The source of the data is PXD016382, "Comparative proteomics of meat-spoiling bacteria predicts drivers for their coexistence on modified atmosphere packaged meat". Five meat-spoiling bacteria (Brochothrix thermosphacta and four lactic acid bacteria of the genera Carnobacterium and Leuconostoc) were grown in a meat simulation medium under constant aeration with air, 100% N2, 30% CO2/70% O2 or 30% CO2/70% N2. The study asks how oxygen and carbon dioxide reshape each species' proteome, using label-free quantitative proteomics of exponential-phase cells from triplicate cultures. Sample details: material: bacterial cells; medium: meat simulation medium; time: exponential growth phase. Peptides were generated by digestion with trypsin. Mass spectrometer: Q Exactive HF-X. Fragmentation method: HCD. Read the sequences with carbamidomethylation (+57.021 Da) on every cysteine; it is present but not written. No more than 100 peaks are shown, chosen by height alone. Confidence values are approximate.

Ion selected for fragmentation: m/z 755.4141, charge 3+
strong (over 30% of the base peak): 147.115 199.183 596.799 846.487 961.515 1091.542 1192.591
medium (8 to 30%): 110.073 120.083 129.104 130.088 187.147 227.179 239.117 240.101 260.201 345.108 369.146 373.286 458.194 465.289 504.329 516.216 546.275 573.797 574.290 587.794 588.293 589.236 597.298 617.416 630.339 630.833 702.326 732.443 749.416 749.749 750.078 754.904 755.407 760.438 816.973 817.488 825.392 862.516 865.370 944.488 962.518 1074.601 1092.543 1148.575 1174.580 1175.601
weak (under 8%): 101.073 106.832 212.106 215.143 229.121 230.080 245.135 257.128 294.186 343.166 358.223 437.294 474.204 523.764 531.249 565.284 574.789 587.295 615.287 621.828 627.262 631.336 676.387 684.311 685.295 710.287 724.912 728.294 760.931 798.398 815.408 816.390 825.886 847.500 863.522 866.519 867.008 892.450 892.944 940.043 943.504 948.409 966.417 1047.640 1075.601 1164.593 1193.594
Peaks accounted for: 147.115 y1, 294.186 y2, 862.516 y8, 1047.640 y10, 724.912 y14++, 816.973 y16++, 940.043 y18++, 257.128 b2, 129.104 y1-H2O, 130.088 y1-NH3, 239.117 b2-H2O, 240.101 b2-NH3, 369.146 b3-NH3, 516.216 b4-NH3, 615.287 b5-NH3, 101.073 a1, 749.416 p-H2O+++, 120.083 imm(F), 749.749 p-H2O+++ isotope, 750.078 p-H2O+++ 2nd isotope, 863.522 y8 isotope
Best candidate: QQEFVLAAQAMGKPTSGILFK
Reliability: probable, 90%
Calculated mass: 2263.2035 Da
Precursor error: +7.5 ppm
Intensity explained: 20%
Cleavages seen: 8 of 20
From protein: ABC transporter permease (oppC, A0A1D2KNP5)
Order not shown by the fragments: F4-V5, L6-A7, A8-M11, G12-K13, P14-L19